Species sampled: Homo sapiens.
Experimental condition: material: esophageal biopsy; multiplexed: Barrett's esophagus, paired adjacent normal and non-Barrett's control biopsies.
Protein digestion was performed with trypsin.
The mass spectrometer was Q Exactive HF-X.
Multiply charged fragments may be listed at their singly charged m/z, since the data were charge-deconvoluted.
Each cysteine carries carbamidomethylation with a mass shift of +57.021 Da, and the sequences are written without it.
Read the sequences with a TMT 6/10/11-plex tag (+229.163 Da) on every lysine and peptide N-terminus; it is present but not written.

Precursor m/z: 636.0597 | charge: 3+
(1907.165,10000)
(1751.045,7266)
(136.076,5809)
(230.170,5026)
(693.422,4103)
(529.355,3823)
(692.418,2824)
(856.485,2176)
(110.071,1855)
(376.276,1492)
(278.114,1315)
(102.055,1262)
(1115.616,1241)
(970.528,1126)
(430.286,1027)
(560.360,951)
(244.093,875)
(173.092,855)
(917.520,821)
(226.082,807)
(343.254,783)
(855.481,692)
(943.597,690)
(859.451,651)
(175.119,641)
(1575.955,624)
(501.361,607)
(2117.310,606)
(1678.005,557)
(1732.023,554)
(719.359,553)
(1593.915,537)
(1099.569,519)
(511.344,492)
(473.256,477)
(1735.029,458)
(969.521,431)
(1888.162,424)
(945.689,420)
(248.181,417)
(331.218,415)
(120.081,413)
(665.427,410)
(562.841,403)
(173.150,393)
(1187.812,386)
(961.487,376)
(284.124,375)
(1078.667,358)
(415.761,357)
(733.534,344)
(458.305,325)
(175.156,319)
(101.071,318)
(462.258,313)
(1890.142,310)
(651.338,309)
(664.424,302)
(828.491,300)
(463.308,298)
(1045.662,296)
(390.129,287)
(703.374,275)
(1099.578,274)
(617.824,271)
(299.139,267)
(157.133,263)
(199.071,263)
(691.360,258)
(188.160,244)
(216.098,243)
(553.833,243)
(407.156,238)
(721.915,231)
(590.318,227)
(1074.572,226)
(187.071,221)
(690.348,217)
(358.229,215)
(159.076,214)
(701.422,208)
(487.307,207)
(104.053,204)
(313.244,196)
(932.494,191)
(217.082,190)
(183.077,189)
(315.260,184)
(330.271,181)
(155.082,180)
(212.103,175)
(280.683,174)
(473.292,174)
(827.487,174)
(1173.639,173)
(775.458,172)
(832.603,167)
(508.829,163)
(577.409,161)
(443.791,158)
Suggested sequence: TMQELELVKK, good
Chemical formula: C77[13C]12H155N16[15N]3O23S; Theoretical neutral mass: 1905.1578 Da; Error: -0.3 ppm; Matched intensity: 20%; Backbone bonds with an ion: 8 of 9; Protein: GRIP and coiled-coil domain-containing protein 2 (GCC2, Q8IWJ2); Residues: 1141-1150; Organism: Homo sapiens; Neutral mass: 1905.157 Da; Residues the ladder does not order: L5-E6
Peak annotations: 101.071 = Q immonium; 102.055 = E immonium; 104.053 = M immonium; 230.170 = cleaved tag; 331.218 = b1; 376.276 = y1; 462.258 = b2; 529.355 = y5-NH3++; 590.318 = b3; 691.360 = a4; 719.359 = b4; 733.534 = y2; 832.603 = y3; 945.689 = y4; 961.487 = b6; 1074.572 = b7; 1173.639 = b8; 1187.812 = y6; 1575.955 = y9